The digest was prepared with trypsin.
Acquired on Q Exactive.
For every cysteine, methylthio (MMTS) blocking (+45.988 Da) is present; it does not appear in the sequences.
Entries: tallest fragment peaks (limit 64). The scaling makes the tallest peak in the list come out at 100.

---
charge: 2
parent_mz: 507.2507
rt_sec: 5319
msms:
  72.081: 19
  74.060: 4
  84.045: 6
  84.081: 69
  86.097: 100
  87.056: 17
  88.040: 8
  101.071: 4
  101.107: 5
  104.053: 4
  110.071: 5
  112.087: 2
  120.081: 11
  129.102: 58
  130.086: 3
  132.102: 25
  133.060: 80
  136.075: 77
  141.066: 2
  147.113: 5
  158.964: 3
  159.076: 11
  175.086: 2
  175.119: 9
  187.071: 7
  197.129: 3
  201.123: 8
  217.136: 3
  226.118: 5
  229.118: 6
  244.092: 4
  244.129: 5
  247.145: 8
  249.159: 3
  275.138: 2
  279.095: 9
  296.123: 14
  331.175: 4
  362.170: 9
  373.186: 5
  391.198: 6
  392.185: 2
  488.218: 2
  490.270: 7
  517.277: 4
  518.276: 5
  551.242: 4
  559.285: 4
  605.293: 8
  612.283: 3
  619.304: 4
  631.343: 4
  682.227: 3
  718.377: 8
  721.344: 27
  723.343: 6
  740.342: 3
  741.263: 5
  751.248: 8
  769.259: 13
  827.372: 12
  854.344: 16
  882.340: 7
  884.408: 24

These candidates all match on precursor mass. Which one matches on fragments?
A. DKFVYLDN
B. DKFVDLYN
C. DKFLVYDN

B. For the b and y ions, the match counts are 4 for A, 7 for B and 3 for C.

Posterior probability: 99%
Matched peaks: 133.060: y1 | 296.123: y2 | 244.129: b2 | 391.198: b3 | 490.270: b4 | 605.293: b5 | 718.377: b6 | 279.095: y2-NH3 | 392.185: y3-NH3 | 226.118: b2-H2O | 373.186: b3-H2O | 88.040: a1 | 201.123: int. DL-CO | 229.118: int. DL | 247.145: int. FV | 362.170: int. FVD | 72.081: imm(V) | 84.081: imm(K-NH3) | 86.097: imm(L/I) | 87.056: imm(N) | 101.107: imm(K) | 120.081: imm(F) | 136.075: imm(Y)